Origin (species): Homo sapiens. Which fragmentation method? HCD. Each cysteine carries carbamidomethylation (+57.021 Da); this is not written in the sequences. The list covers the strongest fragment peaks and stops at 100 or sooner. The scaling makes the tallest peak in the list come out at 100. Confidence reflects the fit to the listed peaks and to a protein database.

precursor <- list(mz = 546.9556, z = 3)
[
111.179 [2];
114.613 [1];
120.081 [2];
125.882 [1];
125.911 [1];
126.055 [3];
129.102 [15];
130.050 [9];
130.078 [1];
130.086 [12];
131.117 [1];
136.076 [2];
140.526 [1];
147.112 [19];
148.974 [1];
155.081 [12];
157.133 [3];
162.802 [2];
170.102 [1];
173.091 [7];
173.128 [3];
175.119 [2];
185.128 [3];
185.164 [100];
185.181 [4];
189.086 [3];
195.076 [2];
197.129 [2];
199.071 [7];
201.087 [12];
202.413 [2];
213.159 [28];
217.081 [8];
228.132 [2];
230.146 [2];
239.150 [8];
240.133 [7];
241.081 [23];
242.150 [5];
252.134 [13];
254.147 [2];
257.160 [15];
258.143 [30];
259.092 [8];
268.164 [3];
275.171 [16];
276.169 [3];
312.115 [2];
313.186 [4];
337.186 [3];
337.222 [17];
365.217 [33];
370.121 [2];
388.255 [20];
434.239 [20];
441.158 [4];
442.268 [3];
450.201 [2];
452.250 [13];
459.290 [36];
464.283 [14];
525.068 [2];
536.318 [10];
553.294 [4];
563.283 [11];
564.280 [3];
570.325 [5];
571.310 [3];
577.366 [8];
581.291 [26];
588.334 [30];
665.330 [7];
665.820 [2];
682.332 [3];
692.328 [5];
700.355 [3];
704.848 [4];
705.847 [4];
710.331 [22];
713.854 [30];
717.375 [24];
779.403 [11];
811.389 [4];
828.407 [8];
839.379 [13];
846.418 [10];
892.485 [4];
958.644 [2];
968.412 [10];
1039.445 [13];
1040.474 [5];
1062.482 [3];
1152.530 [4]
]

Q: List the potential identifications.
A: VIPPGLSEEEEALQK (99%)

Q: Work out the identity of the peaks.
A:
129.102: y_1-H2O
130.086: y_1-NH3
147.112: y_1
155.081: internal PG
157.133: internal AL-CO
173.091: internal EA-CO
185.128: internal AL
185.164: a_2
189.086: internal SE-CO
199.071: internal SE-H2O
201.087: internal EA
213.159: b_2
217.081: internal SE
230.146: y_4²⁺
241.081: internal EE-H2O
242.150: internal LQ
252.134: internal PPG
257.160: y_2-H2O
258.143: y_2-NH3
259.092: internal EE
268.164: internal PGL
275.171: y_2
313.186: internal ALQ
365.217: internal IPPG
388.255: y_3
442.268: y_4-NH3
452.250: internal PPGLS
459.290: y_4
464.283: b_5
570.325: y_5-H2O
571.310: y_5-NH3
577.366: b_6
581.291: internal PPGLSE
588.334: y_5
665.330: y_12²⁺
700.355: y_6-NH3
704.848: y_13-H2O²⁺
713.854: y_13²⁺
717.375: y_6
828.407: y_7-H2O
846.418: y_7
1062.482: y_9

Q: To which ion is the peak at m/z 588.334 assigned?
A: The signal at m/z 588.334 is annotated y_5: the last 5 residues (EALQK), charge 1+.

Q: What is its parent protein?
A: Negative elongation factor E (NELFE, P18615), residues 3 to 17.